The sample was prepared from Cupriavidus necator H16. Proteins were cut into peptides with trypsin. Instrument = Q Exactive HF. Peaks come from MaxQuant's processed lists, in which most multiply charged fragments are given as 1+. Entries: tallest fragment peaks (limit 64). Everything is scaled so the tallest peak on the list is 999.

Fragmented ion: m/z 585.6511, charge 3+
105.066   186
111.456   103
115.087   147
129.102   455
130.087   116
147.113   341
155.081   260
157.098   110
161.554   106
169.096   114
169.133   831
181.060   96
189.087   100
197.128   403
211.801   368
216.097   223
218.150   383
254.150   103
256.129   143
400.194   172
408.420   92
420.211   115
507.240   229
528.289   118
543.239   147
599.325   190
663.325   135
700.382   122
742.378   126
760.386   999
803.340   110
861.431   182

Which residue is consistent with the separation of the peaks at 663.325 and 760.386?
Gap: 97.061 | Match: proline (P) | Residue mass: 97.053

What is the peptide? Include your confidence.
* RQDKAPVVTPGVSSDAK (0.99)

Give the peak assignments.
- 760.386: y8
- 169.133: PV-CO internal
- 129.102: y1-H2O
- 197.128: PV internal
- 218.150: y2
- 147.113: y1
- 155.081: PG internal
- 507.240: y5
- 599.325: b5
- 861.431: y9
- 400.194: b3
- 543.239: PGVSSD internal
- 256.129: TPG internal
- 663.325: y7
- 742.378: y8-H2O
- 528.289: b4
- 130.087: y1-NH3
- 420.211: y4
- 169.096: AP internal
- 157.098: GV internal
- 254.150: PGV internal

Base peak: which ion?
m/z 760.386 is labelled y8, which refers to the last 8 residues (PGVSSDAK), charge 1+.

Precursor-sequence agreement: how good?
Computed m/z 585.6514, giving -0.5 ppm error.